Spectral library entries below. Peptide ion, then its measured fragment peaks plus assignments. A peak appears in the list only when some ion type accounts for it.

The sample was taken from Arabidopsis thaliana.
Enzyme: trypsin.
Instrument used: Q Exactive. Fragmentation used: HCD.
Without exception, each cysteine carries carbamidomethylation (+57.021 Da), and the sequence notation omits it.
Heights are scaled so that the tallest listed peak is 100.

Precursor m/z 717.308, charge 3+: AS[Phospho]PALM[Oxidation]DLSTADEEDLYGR
```text
175.119(22) y1
232.141(31) y2
245.077(20) internal DE
288.118(16) internal TAD
376.155(16) internal LM[Oxidation]D
395.204(33) y3
422.241(27) b5-H3PO4
429.219(15) internal PALM[Oxidation]
508.288(39) y4
569.278(22) b6-H3PO4
623.313(70) y5
684.302(59) b7-H3PO4
752.357(66) y6
782.280(27) b7
797.388(44) b8-H3PO4
881.401(26) y7
884.421(19) b9-H3PO4
978.416(20) y8-H2O
996.429(100) y8
1067.465(47) y9
1255.547(40) y11
```
Probability: 0.99

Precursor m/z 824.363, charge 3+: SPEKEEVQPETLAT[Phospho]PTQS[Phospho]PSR
```text
175.119(7) y1
199.108(7) internal PT
227.103(23) internal PE
310.140(20) internal PET-H2O
328.150(19) internal PET
359.204(26) y3
377.696(6) y7-H3PO4++
426.684(37) y7++
428.225(6) y4-H3PO4
442.231(6) b4
464.224(14) b8++
468.203(16) y8-H3PO4++
503.721(19) y9-H3PO4++
512.272(6) internal PETLA
526.202(17) y4
552.710(6) y9++
577.268(11) b10++
609.252(7) y10++
610.786(8) y11-H3PO4++
618.791(19) b11-H2O++
627.797(21) b11++
659.776(6) y11++
675.335(19) b12-H2O++
684.339(11) b12++
700.316(11) b6
719.857(13) b13++
723.835(24) y13-H3PO4++
754.384(27) y7-H3PO4
755.307(8) y6
761.376(15) b14-H3PO4++
763.819(6) y13-H2O++
772.824(40) y13++
791.704(54) prec-H3PO4+++
799.384(34) b7
818.358(7) prec-H2O+++
818.693(12) prec-NH3+++
834.349(6) y7-H2O
852.361(65) y7
909.438(10) b8-H2O
910.420(9) b8-NH3
927.442(100) b8
935.399(32) y8-H3PO4
1006.436(27) y9-H3PO4
1015.366(9) y8-H2O
1033.375(15) y8
1104.412(31) y9
1119.518(7) y10-H3PO4
1153.536(9) b10
1217.495(10) y10
1220.568(11) y11-H3PO4
1236.576(7) b11-H2O
1254.585(13) b11
1318.545(11) y11
1367.671(9) b12
1446.664(7) y13-H3PO4
1521.745(11) b14-H3PO4
1544.638(9) y13
```
Probability: 0.98

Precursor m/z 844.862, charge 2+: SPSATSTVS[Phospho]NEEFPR
```text
157.097(21) a2
175.119(6) y1
185.092(24) b2
254.114(17) b3-H2O
272.124(15) b3
272.172(36) y2
325.151(23) b4-H2O
343.161(16) b4
419.240(21) y3
426.198(13) b5-H2O
444.209(21) b5
513.230(9) b6-H2O
531.238(6) b6
548.284(10) y4
614.278(7) b7-H2O
677.327(7) y5
703.829(5) y13-H3PO4++
713.348(7) b8-H2O
731.358(5) b8
752.356(12) y14-H3PO4++
791.366(11) y6
795.874(100) prec-H3PO4++
800.376(5) b9-H3PO4
801.346(7) y14++
835.857(26) prec-H2O++
860.390(16) y7-H3PO4
958.367(23) y7
959.465(23) y8-H3PO4
1057.432(7) y8
1060.507(26) y9-H3PO4
1147.538(43) y10-H3PO4
1158.485(11) y9
1245.514(22) y10
1248.585(31) y11-H3PO4
1319.615(15) y12-H3PO4
1346.562(19) y11
1406.655(15) y13-H3PO4
1504.637(6) y13
```
Probability: 0.99

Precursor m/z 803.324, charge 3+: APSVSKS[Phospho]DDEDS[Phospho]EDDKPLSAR
```text
169.097(5) b2
175.119(3) y1
216.134(2) internal SK
238.119(3) b3-H2O
256.129(5) b3
272.166(2) y5++
327.203(3) a4
333.187(2) y3
336.214(7) y6++
337.187(4) b4-H2O
355.198(3) b4
393.727(4) y7++
442.230(2) b5
451.240(2) y8++
515.762(2) y9++
543.325(25) y5
550.271(3) y10-H3PO4++
570.324(3) b6
599.261(2) y10++
607.787(3) y11-H3PO4++
671.420(4) y6
672.307(4) y12-H3PO4++
729.820(2) y13-H3PO4++
730.324(2) y13-H3PO4++ isotope
770.664(100) prec-H3PO4+++
778.811(2) y13++
779.644(4) y20+++
786.447(3) y7
787.339(1) y14-H3PO4++
797.318(7) prec-H2O+++
852.346(1) b8
870.834(3) y15-H3PO4++
884.339(2) b16-H3PO4++
901.473(2) y8
934.887(1) y16-H3PO4++
967.376(2) b9
978.396(4) y17-H3PO4++
1027.386(2) y17++
1071.448(4) y19-H3PO4++
1096.423(1) b10
1120.441(2) y19++
1211.448(2) b11
```
Probability: 0.99